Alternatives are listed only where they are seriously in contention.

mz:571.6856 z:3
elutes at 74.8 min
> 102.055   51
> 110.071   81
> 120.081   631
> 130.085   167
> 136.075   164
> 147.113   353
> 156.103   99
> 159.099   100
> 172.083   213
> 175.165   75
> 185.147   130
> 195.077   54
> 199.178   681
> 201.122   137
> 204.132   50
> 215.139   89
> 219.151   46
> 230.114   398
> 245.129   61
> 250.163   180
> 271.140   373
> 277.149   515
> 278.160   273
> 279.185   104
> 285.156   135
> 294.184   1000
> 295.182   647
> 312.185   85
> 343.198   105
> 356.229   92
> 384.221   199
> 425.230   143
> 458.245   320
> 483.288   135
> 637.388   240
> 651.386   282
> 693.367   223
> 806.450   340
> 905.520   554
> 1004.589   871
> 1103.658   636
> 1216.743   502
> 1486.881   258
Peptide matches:
- LLGNVLVVVLARN[Deamidated]FGK | 95%
Modifications: deamidation on N13; Molecular formula: C80H137N21O20; Error: +0.1 ppm; Explained intensity: 51%; Backbone bonds with an ion: 9 of 15; Precursor neutral mass: 1712.035 Da
Peak annotations: y(1) +K = 147.113, y(2) +G = 204.132, y(6) = 693.367, y(7) +L = 806.450, y(8) +V = 905.520, y(9) +V = 1004.589, y(10) +V = 1103.658, y(11) +L = 1216.743, y(14) +GNV = 1486.881, y(1)-NH3 = 130.085, a(2) = 199.178, int GNV = 271.140, int LGN = 285.156, int LGNV = 384.221, F immonium = 120.081

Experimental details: Enzymatic digestion was performed using trypsin.